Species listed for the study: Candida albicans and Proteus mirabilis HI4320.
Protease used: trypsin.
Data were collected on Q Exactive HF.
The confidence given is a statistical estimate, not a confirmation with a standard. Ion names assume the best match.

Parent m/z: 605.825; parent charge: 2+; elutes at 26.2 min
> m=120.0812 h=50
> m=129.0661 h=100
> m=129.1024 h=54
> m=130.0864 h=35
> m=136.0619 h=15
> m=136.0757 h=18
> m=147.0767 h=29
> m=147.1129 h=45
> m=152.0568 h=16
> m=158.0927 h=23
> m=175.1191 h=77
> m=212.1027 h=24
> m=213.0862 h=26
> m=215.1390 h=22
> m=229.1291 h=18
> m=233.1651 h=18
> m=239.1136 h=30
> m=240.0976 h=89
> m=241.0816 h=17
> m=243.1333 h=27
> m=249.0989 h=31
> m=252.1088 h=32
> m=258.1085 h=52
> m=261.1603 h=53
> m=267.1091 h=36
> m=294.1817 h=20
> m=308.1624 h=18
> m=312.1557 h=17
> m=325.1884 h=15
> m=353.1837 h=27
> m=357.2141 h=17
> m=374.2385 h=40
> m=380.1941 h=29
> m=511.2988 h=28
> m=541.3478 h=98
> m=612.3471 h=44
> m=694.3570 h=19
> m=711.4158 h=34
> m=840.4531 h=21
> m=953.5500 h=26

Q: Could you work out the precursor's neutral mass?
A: The m/z less the proton mass (1.00728), all multiplied by 2, is 1209.635 Da.

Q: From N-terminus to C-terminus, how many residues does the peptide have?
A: The peptide has 10 residues.

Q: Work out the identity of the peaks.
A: y1 = 147.1129; y3 = 374.2385; y4 = 511.2988; y5 = 612.3471; y6 = 711.4158; y7 = 840.4531; y8 = 953.5500; b2 = 258.1085; y1-H2O = 129.1024; y1-NH3 = 130.0864; y3-NH3 = 357.2141; b2-H2O = 240.0976; b2-NH3 = 241.0816; b3-H2O = 353.1837

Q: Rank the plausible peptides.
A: EQLEVTHNLK - almost certain, 99%